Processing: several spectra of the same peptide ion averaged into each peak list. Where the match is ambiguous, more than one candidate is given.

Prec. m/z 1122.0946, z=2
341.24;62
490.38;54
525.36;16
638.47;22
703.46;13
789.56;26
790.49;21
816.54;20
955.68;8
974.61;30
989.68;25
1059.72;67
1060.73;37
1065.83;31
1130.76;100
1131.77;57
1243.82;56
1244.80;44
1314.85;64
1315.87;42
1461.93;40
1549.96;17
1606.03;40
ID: LPSPGADGSFALAAAQVTVFPAR [high, 90%]
PTMs: none
Molecular formula: C102H159N27O30
Bonds covered: 9 of 22
Residues whose order the peaks leave open: P2-D7, G8-S9, A14-Q16, V17-V19, F20-R23
Peak labels: 490.38 [y4+], 638.47 [b7+], 789.56 [y7+], 1059.72 [y10+], 1060.73 [y10+ M+1], 1065.83 [y22++], 1130.76 [y11+], 1131.77 [y11+ M+1], 1243.82 [y12+], 1244.80 [y12+ M+1], 1314.85 [y13+], 1315.87 [y13+ M+1], 1461.93 [y14+], 1606.03 [y16+]

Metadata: Sample source (organism): Zea mays. Frag. method: HCD. Low-resolution MS/MS; allow 0.5 m/z on fragment masses.